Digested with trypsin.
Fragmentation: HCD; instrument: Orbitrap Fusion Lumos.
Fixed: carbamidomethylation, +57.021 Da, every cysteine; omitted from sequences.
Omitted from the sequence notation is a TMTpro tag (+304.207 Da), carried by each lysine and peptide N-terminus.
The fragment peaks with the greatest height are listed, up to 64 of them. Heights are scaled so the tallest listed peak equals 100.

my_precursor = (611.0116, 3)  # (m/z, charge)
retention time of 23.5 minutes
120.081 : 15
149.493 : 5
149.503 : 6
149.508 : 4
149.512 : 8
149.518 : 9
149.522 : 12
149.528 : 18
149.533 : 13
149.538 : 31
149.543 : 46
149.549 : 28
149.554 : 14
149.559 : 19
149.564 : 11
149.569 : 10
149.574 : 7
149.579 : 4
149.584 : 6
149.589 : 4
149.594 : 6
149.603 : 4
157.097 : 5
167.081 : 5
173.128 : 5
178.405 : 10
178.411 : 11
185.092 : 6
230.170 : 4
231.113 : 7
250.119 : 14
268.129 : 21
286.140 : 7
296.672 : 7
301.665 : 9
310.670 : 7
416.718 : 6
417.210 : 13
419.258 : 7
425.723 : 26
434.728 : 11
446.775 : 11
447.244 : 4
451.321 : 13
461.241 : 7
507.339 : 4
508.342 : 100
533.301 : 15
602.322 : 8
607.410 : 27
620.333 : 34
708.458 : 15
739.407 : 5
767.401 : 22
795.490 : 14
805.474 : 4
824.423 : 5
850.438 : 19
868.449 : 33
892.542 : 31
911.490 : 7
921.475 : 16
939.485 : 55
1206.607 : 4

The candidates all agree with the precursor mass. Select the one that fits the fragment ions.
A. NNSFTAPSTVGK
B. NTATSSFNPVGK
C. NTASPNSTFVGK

The answer is A.

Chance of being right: 99%
Fragment matches:
451.32: y1
508.34: y2
607.41: y3
708.46: y4
795.49: y5
892.54: y6
446.78: y6++
419.26: b1
533.30: b2
620.33: b3
767.40: b4
868.45: b5
939.49: b6
602.32: b3-H2O
850.44: b5-H2O
921.48: b6-H2O
1206.61: b9-H2O
739.41: a4
911.49: a6
157.10: int(VG)
167.08: int(PS-H2O)
185.09: int(PS)
268.13: int(PST-H2O)
286.14: int(PST)
417.21: int(FTAP)
120.08: immonium F